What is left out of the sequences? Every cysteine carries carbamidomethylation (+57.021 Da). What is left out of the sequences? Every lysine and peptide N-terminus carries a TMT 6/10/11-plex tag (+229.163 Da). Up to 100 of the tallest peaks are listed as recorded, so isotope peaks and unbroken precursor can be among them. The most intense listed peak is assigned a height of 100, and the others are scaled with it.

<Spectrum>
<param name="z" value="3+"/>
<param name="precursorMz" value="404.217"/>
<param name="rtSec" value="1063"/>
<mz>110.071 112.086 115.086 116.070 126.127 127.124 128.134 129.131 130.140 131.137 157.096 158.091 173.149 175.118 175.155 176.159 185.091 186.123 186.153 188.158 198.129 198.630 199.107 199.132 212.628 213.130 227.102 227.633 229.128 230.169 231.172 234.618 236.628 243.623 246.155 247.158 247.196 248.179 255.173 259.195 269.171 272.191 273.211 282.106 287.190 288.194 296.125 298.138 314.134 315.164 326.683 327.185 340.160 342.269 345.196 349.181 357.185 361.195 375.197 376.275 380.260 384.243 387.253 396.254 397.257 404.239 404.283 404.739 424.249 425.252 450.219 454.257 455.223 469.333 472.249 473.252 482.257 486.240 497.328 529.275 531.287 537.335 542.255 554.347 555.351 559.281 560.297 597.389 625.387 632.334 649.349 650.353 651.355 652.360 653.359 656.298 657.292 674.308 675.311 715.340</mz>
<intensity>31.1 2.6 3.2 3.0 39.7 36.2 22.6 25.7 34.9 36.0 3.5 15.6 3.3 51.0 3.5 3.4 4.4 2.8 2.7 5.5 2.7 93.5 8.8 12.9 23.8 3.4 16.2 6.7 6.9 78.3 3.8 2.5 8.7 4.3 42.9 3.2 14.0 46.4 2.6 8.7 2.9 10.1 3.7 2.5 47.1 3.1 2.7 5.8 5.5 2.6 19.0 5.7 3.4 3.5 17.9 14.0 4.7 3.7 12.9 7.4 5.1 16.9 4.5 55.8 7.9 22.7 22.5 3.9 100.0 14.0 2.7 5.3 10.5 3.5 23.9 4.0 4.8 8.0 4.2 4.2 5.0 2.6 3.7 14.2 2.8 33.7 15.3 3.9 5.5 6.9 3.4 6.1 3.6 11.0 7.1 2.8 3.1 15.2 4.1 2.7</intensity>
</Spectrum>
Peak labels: 175.12 is y1 +R, 246.16 is y2 +A, 375.20 is y3 +E, 472.25 is y4 +P, 236.63 is y4++, 559.28 is y5 +S, 674.31 is y6 +D, 287.19 is b1 +G, 424.25 is b2 +H, 212.63 is b2++, 537.34 is b3 +L, 269.17 is b3++, 652.36 is b4 +D, 326.68 is b4++, 158.09 is y1-NH3, 229.13 is y2-NH3, 357.19 is y3-H2O, 455.22 is y4-NH3, 542.26 is y5-NH3, 656.30 is y6-H2O, 361.20 is b5-H2O++, 259.20 is a1, 396.25 is a2, 157.10 is int SP-CO, 185.09 is int SP, 199.11 is int PE-CO, 227.10 is int PE, 296.13 is int SPE-H2O, 298.14 is int PEA, 314.13 is int SPE, 110.07 is imm H, 112.09 is imm R-NH3, 230.17 is whole tag, 126.13 is reporter ion, 127.12 is reporter ion, 128.13 is reporter ion, 129.13 is reporter ion, 130.14 is reporter ion, 131.14 is reporter ion, 213.13 is b2++ M+1, 231.17 is whole tag M+1, 247.16 is y2 M+1, 288.19 is b1 M+1, 327.19 is b4++ M+1, 397.26 is a2 M+1, 425.25 is b2 M+1, 473.25 is y4 M+1, 653.36 is b4 M+1, 675.31 is y6 M+1
Match: GHLDSPEAR - confident, 99%
PTMs: only the fixed ones | Bond coverage: 8 of 8 | Protein match: RNA-binding protein 42 (Rbm42, Q91V81) | Location: 129-137 | Species: Mus musculus | Neutral mass: 1209.629 Da

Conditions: The study covers Homo sapiens and Mus musculus. The sample: method: TMT isobaric labelling, high pH reversed-phase fractionation, nanoLC-MS/MS DDA; fraction: fraction 3. Protease for the digest: trypsin. Fragmentation used: HCD.